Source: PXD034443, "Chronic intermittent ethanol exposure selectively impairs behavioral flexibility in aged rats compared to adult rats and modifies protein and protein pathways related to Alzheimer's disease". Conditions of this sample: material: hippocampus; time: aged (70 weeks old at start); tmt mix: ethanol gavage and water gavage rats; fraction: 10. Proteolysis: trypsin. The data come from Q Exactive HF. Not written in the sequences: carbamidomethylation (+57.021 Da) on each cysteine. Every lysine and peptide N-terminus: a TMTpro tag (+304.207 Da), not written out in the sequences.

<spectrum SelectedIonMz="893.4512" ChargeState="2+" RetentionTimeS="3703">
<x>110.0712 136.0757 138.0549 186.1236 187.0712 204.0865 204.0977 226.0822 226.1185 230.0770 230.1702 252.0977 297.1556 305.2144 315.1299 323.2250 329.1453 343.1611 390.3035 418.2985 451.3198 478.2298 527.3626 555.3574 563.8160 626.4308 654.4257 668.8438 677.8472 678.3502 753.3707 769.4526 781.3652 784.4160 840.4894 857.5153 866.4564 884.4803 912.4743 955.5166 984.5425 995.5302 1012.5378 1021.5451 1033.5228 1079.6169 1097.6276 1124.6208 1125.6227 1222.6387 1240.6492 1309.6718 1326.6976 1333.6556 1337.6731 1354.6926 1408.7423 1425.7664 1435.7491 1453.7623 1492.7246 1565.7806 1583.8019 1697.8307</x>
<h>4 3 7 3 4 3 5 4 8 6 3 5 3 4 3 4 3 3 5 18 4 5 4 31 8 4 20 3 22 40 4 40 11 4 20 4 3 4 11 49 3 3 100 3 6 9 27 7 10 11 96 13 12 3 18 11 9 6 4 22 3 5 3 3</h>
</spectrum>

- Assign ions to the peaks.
  y2 at 204.0977 | b1 at 418.2985 | b2 at 555.3574 | b3 at 654.4257 | b4 at 769.4526 | b5 at 840.4894 | b6 at 955.5166 | b7 at 1012.5378 | b8 at 1125.6227 | b9 at 1240.6492 | b10 at 1354.6926 | b10^2 at 677.8472 | b11 at 1453.7623 | y2-NH3 at 187.0712 | y3-H2O at 315.1299 | b9-H2O at 1222.6387 | b10-NH3 at 1337.6731 | b10-H2O^2 at 668.8438 | b11-H2O at 1435.7491 | b12-NH3 at 1565.7806 | a1 at 390.3035 | a2 at 527.3626 | a3 at 626.4308 | a7 at 984.5425 | a8 at 1097.6276 | a10 at 1326.6976 | a11 at 1425.7664 | int. DN at 230.0770 | int. DNV at 329.1453 | int. IDN at 343.1611 | imm(H) at 110.0712 | intact tag at 305.2144

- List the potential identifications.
  1. IHVDAN[Deamidated]GIDNVENA, 99%

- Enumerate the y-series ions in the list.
  y2.